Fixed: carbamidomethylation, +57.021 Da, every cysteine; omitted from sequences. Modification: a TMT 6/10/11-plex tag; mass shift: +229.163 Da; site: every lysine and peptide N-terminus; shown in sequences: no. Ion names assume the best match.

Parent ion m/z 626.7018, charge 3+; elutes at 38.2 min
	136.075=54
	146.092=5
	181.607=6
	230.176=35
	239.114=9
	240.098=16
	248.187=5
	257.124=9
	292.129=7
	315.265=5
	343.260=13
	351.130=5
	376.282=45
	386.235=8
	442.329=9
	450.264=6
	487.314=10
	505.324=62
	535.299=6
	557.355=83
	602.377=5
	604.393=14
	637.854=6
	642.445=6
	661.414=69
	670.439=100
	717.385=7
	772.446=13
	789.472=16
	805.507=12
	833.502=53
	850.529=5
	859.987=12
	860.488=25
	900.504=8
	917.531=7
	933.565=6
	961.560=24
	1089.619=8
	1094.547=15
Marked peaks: imm. Y at 136.075; internal QQ at 257.124; a1 at 315.265; b1 at 343.260; y1 at 376.282; y5-H2O^2+ at 386.235; b2 at 442.329; y6-H2O^2+ at 450.264; y2-H2O at 487.314; y2 at 505.324; b3 at 557.355; y3 at 604.393; a4 at 642.445; y4 at 661.414; b4 at 670.439; y5-NH3 at 772.446; y5 at 789.472; a5 at 805.507; b5 at 833.502; y6-NH3 at 900.504; y6 at 917.531; a6 at 933.565; b6 at 961.560; b7 at 1089.619
Peptide call: LVDLYQQQGVEK
Chance of being right: 0.99
Chemical formula: C79[13C]8H142N18[15N]2O25 | Monoisotopic mass: 1877.0664 Da | Error: +9.1 ppm | Species: Escherichia coli | Measured neutral mass: 1877.084 Da | Specificity: one end was not made by the enzyme | Stretches of unproven order: none

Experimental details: organism=Escherichia coli. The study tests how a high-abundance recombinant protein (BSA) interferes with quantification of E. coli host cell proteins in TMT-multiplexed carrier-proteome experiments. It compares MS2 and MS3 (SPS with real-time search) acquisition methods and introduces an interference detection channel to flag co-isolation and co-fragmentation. Sample conditions: strain: DH5-alpha; material: cell lysate digest; medium: LB broth. Proteins were digested with trypsin. Which instrument and fragmentation? Orbitrap Fusion and HCD.